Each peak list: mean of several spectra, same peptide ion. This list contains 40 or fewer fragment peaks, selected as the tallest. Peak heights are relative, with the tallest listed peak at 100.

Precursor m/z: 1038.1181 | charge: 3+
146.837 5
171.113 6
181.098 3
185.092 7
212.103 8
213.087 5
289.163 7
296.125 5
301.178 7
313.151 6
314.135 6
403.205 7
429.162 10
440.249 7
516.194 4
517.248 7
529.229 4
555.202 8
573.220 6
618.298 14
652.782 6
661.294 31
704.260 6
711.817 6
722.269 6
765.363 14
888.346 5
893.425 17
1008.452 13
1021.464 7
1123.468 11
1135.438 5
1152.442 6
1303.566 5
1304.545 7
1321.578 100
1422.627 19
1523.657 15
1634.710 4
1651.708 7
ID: E(-18.01)TTDSGM(+15.99)TTNNPTLQTTPTDDQFTNNGGR (confidence 98%)
Calculated monoisotopic mass: 3111.3323 Da
Share of listed intensity explained: 81%
Backbone bonds with an ion: 15 of 28
Assignments: 289.16 [y3], 403.21 [y4], 517.25 [y5], 618.30 [y6], 765.36 [y7], 893.43 [y8], 1008.45 [y9], 1123.47 [y10], 1321.58 [y12], 661.29 [y12²⁺], 1422.63 [y13], 711.82 [y13²⁺], 213.09 [b2], 314.14 [b3], 429.16 [b4], 516.19 [b5], 573.22 [b6], 1303.57 [y12-H2O], 1304.55 [y12-NH3], 652.78 [y12-NH3²⁺], 1634.71 [y15-NH3], 296.13 [b3-H2O], 555.20 [b6-H2O], 185.09 [a2], 212.10 [internal NP], 313.15 [internal NPT], 440.25 [internal PTLQ]

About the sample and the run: Species sampled: Escherichia coli. Fragmentation was done with HCD.